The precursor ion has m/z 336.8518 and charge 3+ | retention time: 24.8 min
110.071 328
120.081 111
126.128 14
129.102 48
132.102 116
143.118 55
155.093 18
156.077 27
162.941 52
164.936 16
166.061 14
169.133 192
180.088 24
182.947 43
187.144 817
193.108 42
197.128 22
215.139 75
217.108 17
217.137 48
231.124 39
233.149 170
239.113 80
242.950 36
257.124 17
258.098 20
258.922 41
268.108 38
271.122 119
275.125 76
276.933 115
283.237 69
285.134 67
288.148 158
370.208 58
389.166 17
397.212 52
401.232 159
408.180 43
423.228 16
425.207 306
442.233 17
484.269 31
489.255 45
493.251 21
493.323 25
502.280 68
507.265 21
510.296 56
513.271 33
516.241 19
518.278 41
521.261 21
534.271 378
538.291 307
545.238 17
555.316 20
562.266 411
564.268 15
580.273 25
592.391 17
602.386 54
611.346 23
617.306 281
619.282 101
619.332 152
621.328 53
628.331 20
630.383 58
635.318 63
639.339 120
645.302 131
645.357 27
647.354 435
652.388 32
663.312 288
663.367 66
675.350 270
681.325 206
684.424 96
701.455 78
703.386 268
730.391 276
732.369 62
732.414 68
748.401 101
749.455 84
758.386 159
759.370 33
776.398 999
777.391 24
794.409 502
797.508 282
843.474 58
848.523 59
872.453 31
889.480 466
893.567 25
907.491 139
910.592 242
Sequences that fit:
#1 TIMRHHTL | firm
Theoretical neutral mass: 1007.5335 Da
Error: +0.1 ppm
Matched intensity: 48%
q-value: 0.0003
Protein's organism: Homo sapiens
Residues whose order the peaks leave open: none
Ion assignments: y1 at 132.102, y2 at 233.149, y3 at 370.208, y4 at 507.265, y5 at 663.367, y6 at 794.409, y7 at 907.491, b2 at 215.139, b4 at 502.280, b5 at 639.339, b6 at 776.398, y4-H2O at 489.255, y5-H2O at 645.357, y7-H2O at 889.480, b2-H2O at 197.128, b4-H2O at 484.269, b5-H2O at 621.328, b6-H2O at 758.386, b6-NH3 at 759.370, a2 at 187.144, a5 at 611.346, a6 at 748.401, internal IMR at 401.232, internal MRH at 425.207, internal IMRH at 538.291, internal MRHH at 562.266, imm(H) at 110.071

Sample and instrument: The biological source of the sample is Homo sapiens. Sample conditions: strain: C8166; material: T cell line cells; treatment: uninfected; extract: HLA class I-bound peptides (W6/32 immunoprecipitation). No protease step here; the peptides were measured undigested. Which instrument? Orbitrap Fusion Lumos.